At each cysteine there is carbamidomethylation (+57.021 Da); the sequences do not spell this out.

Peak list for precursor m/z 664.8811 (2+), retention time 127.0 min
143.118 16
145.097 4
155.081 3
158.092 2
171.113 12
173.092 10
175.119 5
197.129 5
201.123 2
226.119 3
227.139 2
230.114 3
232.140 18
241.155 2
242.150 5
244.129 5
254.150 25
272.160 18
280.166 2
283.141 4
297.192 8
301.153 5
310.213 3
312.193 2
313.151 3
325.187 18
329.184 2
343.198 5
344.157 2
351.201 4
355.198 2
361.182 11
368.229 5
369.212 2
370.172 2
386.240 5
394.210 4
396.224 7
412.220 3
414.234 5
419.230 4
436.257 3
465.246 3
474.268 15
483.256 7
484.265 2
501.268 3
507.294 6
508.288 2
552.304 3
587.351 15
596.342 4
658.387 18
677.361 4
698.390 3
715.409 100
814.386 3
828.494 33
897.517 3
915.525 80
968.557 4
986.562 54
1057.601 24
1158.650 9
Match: GLTAASLGALLEGR, 99%
Chemical formula: C57H101N17O19
Calculated mass: 1327.7460 Da
Share of listed intensity explained: 86%
Bonds covered: 12 of 13
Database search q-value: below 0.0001
Taxon: Bdellovibrio bacteriovorus
Ion assignments:
175.12,y1
232.14,y2
361.18,y3
474.27,y4
587.35,y5
658.39,y6
715.41,y7
828.49,y8
915.53,y9
986.56,y10
1057.60,y11
1158.65,y12
171.11,b2
272.16,b3
343.20,b4
414.23,b5
501.27,b6
158.09,y1-NH3
344.16,y3-NH3
698.39,y7-NH3
897.52,y9-H2O
968.56,y10-H2O
254.15,b3-H2O
325.19,b4-H2O
396.22,b5-H2O
483.26,b6-H2O
596.34,b7-H2O
143.12,a2
386.24,a5
145.10,internal TA-CO
155.08,internal TA-H2O
173.09,internal TA
201.12,internal SL
226.12,internal TAA-H2O
230.11,internal AAS
242.15,internal LGA
244.13,internal TAA
329.18,internal ASLG

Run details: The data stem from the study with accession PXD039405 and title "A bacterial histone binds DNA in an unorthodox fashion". Sample details: organism: Bdellovibrio bacteriovorus; material: cells; extract: whole cell extract; method: Q Exactive, HCD, 120 min gradient. Proteolysis was carried out with trypsin. The method of fragmentation was HCD.